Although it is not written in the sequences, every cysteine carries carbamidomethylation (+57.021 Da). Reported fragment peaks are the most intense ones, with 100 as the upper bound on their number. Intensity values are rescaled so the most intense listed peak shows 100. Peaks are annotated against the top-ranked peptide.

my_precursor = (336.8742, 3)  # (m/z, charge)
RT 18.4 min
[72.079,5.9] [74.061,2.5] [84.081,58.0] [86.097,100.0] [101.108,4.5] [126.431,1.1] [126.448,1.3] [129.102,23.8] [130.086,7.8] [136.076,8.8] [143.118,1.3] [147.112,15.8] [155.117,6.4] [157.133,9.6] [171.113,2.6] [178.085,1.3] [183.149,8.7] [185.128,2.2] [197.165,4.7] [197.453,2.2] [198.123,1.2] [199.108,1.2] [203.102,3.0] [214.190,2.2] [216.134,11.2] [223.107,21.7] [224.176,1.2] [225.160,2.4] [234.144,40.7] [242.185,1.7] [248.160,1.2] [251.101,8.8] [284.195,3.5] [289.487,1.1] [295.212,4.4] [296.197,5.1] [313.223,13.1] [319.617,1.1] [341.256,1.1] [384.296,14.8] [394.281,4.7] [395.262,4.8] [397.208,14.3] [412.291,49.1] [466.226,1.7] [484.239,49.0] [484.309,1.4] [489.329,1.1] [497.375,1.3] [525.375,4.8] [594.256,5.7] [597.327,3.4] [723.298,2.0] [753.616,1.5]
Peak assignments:
* 86.097 = L/I immonium
* 84.081 = K-NH3 immonium
* 412.291 = b4
* 484.239 = y4
* 234.144 = y2
* 129.102 = y1-H2O
* 223.107 = SY-CO internal
* 147.112 = y1
* 384.296 = a4
* 397.208 = y3
* 313.223 = b3
* 216.134 = y2-H2O
* 157.133 = LA-CO internal
* 251.101 = SY internal
* 136.076 = Y immonium
* 130.086 = y1-NH3
* 72.079 = V immonium
* 296.197 = b3-NH3
* 395.262 = b4-NH3
* 525.375 = b5
* 394.281 = b4-H2O
* 101.108 = a1
* 295.212 = b3-H2O
* 284.195 = LAV internal
* 597.327 = y5
* 171.113 = AV internal
* 74.061 = y1^2
* 225.160 = b2-NH3
* 214.190 = a2
* 185.128 = LA internal
* 466.226 = y4-H2O
* 242.185 = b2
* 143.118 = AV-CO internal
* 199.108 = y3^2
* 224.176 = b2-H2O
Suggested sequence: KLAVISYSK
Match confidence: very high, 99%
Other contenders: n/a
Mods: none; Formula: C47H81N11O13; Share of listed intensity explained: 91%; Protein's organism: Sordaria macrospora; Observed mass: 1007.601 Da; Order not shown by the fragments: K1-L2

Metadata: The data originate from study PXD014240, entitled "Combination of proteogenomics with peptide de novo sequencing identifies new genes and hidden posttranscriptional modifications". Sample from Sordaria macrospora. Recorded for this sample: strain: R19027 (wild type); genotype: wild type; genome: PRJNA391581; material: mycelium; time: 7 days; medium: BMM liquid medium; method: trypsin digestion, pH 8. The digestion used trypsin.